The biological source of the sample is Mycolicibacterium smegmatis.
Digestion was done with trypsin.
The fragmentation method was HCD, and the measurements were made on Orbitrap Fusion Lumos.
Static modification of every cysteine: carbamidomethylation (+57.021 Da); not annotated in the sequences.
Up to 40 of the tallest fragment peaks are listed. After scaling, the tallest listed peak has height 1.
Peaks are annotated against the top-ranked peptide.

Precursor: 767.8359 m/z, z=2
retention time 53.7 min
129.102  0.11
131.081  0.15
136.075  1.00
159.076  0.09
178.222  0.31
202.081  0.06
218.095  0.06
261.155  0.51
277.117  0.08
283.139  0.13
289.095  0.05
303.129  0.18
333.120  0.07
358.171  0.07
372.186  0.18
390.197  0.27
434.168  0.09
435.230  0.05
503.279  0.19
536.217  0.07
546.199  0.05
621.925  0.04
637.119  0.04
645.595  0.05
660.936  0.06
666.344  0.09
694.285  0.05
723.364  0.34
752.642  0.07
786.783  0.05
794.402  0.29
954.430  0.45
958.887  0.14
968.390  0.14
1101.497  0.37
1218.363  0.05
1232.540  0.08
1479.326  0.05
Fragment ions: y3 +GGK 261.155; y4 +E 390.197; y5 +L 503.279; y6 +Y 666.344; y7 +G 723.364; y8 +A 794.402; y9 +C 954.430; y10 +F 1101.497; y11 +M 1232.540; b3 +TSN 303.129; b4 +M 434.168; y1-H2O 129.102; y4-H2O 372.186; int(SN) 202.081; int(CAG) 289.095; int(SNM) 333.120; Imm-Y 136.075
Top hit: TSNMFCAGYLEGGK
Estimated probability: 99%
Also possible: n/a
Calculated monoisotopic mass: 1533.6592 Da | Share of listed intensity explained: 70% | Cleavages seen: 9 of 13 | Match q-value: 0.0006 | Species: Bos taurus | Precursor neutral mass: 1533.657 Da | Cleavage: one end was not made by the enzyme | Order not shown by the fragments: T1-N3, G12-K14